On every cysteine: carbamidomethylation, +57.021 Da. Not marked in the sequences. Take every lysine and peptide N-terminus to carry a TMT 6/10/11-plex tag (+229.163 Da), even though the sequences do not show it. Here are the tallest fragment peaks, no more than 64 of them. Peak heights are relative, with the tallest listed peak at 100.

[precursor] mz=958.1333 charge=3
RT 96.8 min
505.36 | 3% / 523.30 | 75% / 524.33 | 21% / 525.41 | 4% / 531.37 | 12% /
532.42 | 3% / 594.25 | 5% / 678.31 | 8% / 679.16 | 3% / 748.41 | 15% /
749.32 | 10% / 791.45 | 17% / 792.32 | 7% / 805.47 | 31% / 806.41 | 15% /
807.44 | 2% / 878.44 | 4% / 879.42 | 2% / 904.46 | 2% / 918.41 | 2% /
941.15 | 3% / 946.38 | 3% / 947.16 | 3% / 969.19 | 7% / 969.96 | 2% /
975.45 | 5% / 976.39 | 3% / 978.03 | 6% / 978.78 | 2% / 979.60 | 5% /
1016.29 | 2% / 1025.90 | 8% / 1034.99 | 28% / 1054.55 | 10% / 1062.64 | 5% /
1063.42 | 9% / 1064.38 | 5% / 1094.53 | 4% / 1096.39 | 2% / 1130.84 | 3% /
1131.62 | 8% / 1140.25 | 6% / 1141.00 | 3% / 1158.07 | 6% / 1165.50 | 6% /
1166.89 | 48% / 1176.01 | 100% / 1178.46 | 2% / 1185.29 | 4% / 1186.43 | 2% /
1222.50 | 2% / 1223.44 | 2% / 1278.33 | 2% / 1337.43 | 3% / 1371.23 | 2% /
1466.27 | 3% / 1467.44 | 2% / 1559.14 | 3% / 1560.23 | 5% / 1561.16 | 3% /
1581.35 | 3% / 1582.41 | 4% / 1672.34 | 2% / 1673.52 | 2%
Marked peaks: 523.30 (y5), 594.25 (y6 +A), 748.41 (y8 +PG), 805.47 (y9 +G), 918.41 (y10 +L), 975.45 (y11 +G), 1062.64 (y12 +S), 531.37 (b3 +STL), 678.31 (b4 +F), 791.45 (b5 +L), 878.44 (b6 +S), 979.60 (b7 +T), 1094.53 (b8 +D), 978.03 (b18²⁺), 1063.42 (b20²⁺ +LG), 1176.01 (b23²⁺ +PGA), 505.36 (y5-H2O), 1166.89 (b23-H2O²⁺), 1025.90 (b19-H2O²⁺ or b19-NH3²⁺), 524.33 (y5+i), 532.42 (b3+i), 679.16 (b4+i), 792.32 (b5+i), 806.41 (y9+i), 879.42 (b6+i), 976.39 (y11+i)
Peptide candidates:
#1 STLFLSTDAGDEDGGDSGLGPGAPPGPR (confidence 0.99)
PTMs: only the fixed ones
Elemental formula: C119[13C]4H191N32[15N]O46
Precursor error: +1.9 ppm
Neutral mass: 2871.378 Da
Order not fixed by the main ion series: S1-L3, A9-D16, P21-G22, P24-R28

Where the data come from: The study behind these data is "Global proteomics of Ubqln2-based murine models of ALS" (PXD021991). The study covers Homo sapiens and Mus musculus. Recorded for this sample: material: hippocampus; tmt channels: Ubqln2 knockout and wild type littermates mixed; method: TMT10-plex SPS-MS3, Orbitrap Fusion; fraction: 2. Proteolysis was carried out with trypsin. Note that fragmentation was by CID. Expect fragment mass errors of up to 0.5 m/z.